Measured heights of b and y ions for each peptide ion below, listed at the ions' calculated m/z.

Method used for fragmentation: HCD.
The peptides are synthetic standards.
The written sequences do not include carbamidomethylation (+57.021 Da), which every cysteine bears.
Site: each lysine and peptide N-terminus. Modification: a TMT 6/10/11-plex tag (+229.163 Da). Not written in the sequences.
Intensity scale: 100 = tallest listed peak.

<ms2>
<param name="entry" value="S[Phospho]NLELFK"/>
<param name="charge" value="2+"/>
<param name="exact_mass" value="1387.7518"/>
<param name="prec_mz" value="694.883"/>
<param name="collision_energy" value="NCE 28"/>
<m_z>376.2757 397.1686 511.2115 523.3442 624.2955 636.4282 753.3381 765.4708 866.4222 878.5549 992.5978 1013.4906</m_z>
<h>100 73 16 67 38 93 61 54 29 26 54 18</h>
<ion>"y1" "b1" "b2" "y2" "b3" "y3" "b4" "y4" "b5" "y5" "y6" "b6"</ion>
</ms2>

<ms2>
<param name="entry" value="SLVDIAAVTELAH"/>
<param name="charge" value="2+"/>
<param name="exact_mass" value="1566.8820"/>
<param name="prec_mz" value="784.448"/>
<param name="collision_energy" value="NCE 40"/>
<m_z>156.0768 227.1139 317.2022 340.1979 430.2863 469.2405 529.3547 570.2882 644.3817 757.4657 828.5028 899.5400 998.6083 1099.6560 1228.6986</m_z>
<h>100 30 12 5 16 1 11 1 62 25 31 30 6 2 2</h>
<ion>"y1" "y2" "b1" "y3" "b2" "y4" "b3" "y5" "b4" "b5" "b6" "b7" "b8" "b9" "b10"</ion>
</ms2>

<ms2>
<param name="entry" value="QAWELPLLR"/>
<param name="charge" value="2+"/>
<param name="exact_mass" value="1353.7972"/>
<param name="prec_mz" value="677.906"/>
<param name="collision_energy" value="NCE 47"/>
<m_z>175.1190 288.2030 306.2156 358.2288 429.2659 498.3398 611.4239 615.3452 740.4665 744.3878 857.4719 926.5458 997.5829 1180.6927</m_z>
<h>100 10 2 61 43 17 15 21 2 45 12 3 4 1</h>
<ion>"y1" "y2" "y5^2" "b1" "b2" "y4" "y5" "b3" "y6" "b4" "b5" "y7" "y8" "b8"</ion>
</ms2>

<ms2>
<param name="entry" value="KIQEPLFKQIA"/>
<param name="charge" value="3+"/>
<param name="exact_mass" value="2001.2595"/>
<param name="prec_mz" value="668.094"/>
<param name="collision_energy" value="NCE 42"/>
<m_z>203.1390 294.2177 350.7597 414.7890 479.3103 523.3340 527.8367 584.3787 587.4281 657.9129 688.4555 700.5121 828.5707 835.5239 836.5419 900.5712 948.6080 957.6133 1045.6608 1054.6661 1167.7501 1174.7034 1302.7620 1314.8186 1415.8459</m_z>
<h>2 47 38 100 86 2 70 51 41 20 27 13 20 25 12 4 9 26 32 5 6 6 5 6 3</h>
<ion>"y2" "b1^2" "b2^2" "b3^2" "b4^2" "y7^2" "b5^2" "b6^2" "b1" "b7^2" "y4" "b2" "b3" "y5" "b8^2" "b9^2" "y6" "b4" "y7" "b5" "b6" "y8" "y9" "b7" "y10"</ion>
</ms2>

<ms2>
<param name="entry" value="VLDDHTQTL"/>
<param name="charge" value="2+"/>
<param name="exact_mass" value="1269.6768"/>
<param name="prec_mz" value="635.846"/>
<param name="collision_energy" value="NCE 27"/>
<m_z>361.2082 405.2214 455.7452 462.2558 519.7745 557.3496 570.2983 672.3766 714.3417 809.4355 910.4832</m_z>
<h>10 20 35 5 100 25 75 20 10 25 15</h>
<ion>"y3" "b5^2" "b6^2" "y4" "b7^2" "b3" "b8^2" "b4" "y6" "b5" "b6"</ion>
</ms2>

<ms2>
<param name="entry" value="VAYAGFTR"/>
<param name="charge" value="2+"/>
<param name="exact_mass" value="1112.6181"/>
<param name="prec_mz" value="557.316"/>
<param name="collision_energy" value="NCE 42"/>
<m_z>175.1190 276.1666 329.2386 400.2757 423.2350 480.2565 551.2936 563.3391 634.3762 691.3976 714.3569 785.3940 838.4661</m_z>
<h>100 12 57 51 4 9 11 43 25 56 10 28 9</h>
<ion>"y1" "y2" "b1" "b2" "y3" "y4" "y5" "b3" "b4" "b5" "y6" "y7" "b6"</ion>
</ms2>

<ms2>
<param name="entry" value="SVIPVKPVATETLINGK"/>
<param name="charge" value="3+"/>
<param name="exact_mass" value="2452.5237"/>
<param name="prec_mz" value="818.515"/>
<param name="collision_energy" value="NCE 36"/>
<m_z>317.2022 376.2757 416.2707 433.2972 529.3547 541.8705 547.3401 590.3969 637.8795 639.9311 660.4242 675.4497 725.4759 725.9735 790.4948 841.0187 865.0349 874.5559 897.5607 954.1027 963.0954 1003.5985 1011.1242 1019.6375 1082.7338 1104.6462 1175.6833 1278.8550 1371.8044</m_z>
<h>17 18 42 100 64 61 7 3 2 25 4 26 11 10 26 34 3 4 27 16 13 2 4 2 8 4 4 1 7</h>
<ion>"b1" "y1" "b2" "y2" "b3" "b6^2" "y3" "b7^2" "y10^2" "b8^2" "y4" "b9^2" "b5" "b10^2" "b11^2" "b12^2" "y12^2" "y6" "b13^2" "b14^2" "y14^2" "y7" "b15^2" "y15^2" "b6" "y8" "y9" "b8" "y11"</ion>
</ms2>

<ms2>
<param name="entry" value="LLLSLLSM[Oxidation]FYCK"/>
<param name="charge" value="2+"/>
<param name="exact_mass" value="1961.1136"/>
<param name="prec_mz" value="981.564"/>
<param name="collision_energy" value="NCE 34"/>
<m_z>343.2543 376.2757 456.3383 536.3064 569.4224 656.4544 699.3697 769.5385 846.4381 882.6226 969.6546 993.4735 1080.5056 1193.5896 1263.7584 1306.6737 1393.7057 1506.7898</m_z>
<h>87 41 100 42 77 61 31 53 29 53 24 6 16 10 2 4 6 3</h>
<ion>"b1" "y1" "b2" "y2" "b3" "b4" "y3" "b5" "y4" "b6" "b7" "y5" "y6" "y7" "b9" "y8" "y9" "y10"</ion>
</ms2>

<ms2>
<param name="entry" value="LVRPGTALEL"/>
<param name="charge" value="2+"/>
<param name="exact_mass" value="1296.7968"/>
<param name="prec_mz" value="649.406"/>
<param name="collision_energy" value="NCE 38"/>
<m_z>132.1019 261.1445 343.2543 374.2286 376.7527 427.2765 442.3227 462.7950 519.3371 583.8584 598.4238 700.3876 853.5457 856.4887 924.5828 955.5571 1037.6669 1166.7095</m_z>
<h>11 7 21 2 4 8 11 30 37 100 11 11 2 4 6 13 6 3</h>
<ion>"y1" "y2" "b1" "y3" "b5^2" "b6^2" "b2" "b7^2" "b8^2" "b9^2" "b3" "y7" "b6" "y8" "b7" "y9" "b8" "b9"</ion>
</ms2>

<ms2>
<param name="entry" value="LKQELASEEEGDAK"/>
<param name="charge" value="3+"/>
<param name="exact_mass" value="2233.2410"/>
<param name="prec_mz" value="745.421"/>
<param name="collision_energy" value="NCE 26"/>
<m_z>343.2543 350.7597 376.2757 414.7890 439.2269 447.3128 479.3103 535.8524 547.2642 562.3398 571.3709 614.8869 619.3613 639.3248 679.4082 700.5121 743.9295 748.4039 808.4508 836.9615 877.4465 894.4750 929.9935 946.5043 957.6133 1006.4890 1070.6974 1093.5211 1141.7345 1164.5582 1357.8091 1406.6848</m_z>
<h>6 7 22 6 1 82 42 51 2 17 75 38 61 1 75 2 88 38 93 24 30 100 15 9 2 12 5 23 5 14 2 2</h>
<ion>"b1" "b2^2" "y1" "b3^2" "y6^2" "y2" "b4^2" "b5^2" "y8^2" "y3" "b6^2" "b7^2" "y4" "y10^2" "b8^2" "b2" "b9^2" "y5" "b10^2" "b11^2" "y6" "b12^2" "b13^2" "y13^2" "b4" "y7" "b5" "y8" "b6" "y9" "b8" "y11"</ion>
</ms2>